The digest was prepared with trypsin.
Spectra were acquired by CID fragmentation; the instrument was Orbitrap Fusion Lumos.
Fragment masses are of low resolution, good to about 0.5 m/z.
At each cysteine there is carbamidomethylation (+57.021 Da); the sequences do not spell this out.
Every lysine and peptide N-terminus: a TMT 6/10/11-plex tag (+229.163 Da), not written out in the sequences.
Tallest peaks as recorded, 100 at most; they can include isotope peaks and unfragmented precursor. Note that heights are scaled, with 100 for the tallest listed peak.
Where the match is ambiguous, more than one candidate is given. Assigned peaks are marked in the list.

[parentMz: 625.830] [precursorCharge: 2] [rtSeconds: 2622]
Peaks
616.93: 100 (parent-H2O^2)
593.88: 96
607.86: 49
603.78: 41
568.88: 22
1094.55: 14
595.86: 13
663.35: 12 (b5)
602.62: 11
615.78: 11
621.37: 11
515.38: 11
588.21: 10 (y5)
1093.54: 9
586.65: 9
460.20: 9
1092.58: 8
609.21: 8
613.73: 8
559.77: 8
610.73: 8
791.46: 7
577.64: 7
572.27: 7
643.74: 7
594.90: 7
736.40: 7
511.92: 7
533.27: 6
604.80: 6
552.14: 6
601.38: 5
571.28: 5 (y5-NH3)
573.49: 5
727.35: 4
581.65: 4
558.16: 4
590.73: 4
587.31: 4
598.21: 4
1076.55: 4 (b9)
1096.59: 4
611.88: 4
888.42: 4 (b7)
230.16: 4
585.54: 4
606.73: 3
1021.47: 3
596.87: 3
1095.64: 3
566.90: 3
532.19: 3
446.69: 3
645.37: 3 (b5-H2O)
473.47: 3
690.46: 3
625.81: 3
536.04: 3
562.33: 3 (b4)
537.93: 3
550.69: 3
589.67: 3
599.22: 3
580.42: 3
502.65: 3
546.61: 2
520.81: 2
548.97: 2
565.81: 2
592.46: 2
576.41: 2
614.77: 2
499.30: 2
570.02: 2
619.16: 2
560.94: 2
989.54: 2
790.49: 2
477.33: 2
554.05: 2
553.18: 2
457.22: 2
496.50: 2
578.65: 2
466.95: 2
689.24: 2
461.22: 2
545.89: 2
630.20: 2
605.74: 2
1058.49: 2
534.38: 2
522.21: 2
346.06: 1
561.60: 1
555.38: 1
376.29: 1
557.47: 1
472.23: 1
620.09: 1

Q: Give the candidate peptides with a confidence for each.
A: GSSTTPQTSR
ID confidence: confident
Alternative assignments: nothing close

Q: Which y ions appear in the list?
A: y5.

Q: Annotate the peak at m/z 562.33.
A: The peak at m/z 562.33 is the ion b4, which here means the first 4 residues (GSST), charge 1+.

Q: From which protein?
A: Enhancer trap locus 4 (Etl4, A0A8I6GEH8), residues 1787 to 1796.